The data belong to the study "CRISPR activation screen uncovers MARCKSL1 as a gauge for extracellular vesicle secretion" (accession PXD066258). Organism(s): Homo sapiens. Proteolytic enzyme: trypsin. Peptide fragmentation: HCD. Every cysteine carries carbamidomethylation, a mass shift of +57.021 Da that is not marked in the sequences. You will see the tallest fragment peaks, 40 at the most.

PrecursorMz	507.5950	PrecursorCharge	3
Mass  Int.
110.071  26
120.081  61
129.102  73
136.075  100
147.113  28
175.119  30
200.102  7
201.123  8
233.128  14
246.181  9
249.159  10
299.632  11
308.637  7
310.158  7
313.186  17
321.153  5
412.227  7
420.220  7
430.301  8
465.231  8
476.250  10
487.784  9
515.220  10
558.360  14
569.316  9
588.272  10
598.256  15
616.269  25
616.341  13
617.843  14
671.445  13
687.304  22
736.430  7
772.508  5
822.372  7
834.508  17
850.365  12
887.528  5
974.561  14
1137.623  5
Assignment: GGGDPYSDLSKGVLR, 90%
Modifications: none
Chemical formula: C65H105N19O23
Calculated monoisotopic mass: 1519.7631 Da
Matched intensity: 28%
Bond coverage: 6 of 14
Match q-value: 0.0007
Neutral mass: 1519.763 Da
Ions assigned: y(1)+ = 175.119 | y(7)+ = 772.508 | y(8)+ = 887.528 | y(9)+ = 974.561 | y(9)++ = 487.784 | y(10)+ = 1137.623 | y(10)++ = 569.316 | y(11)++ = 617.843 | immonium Y = 136.075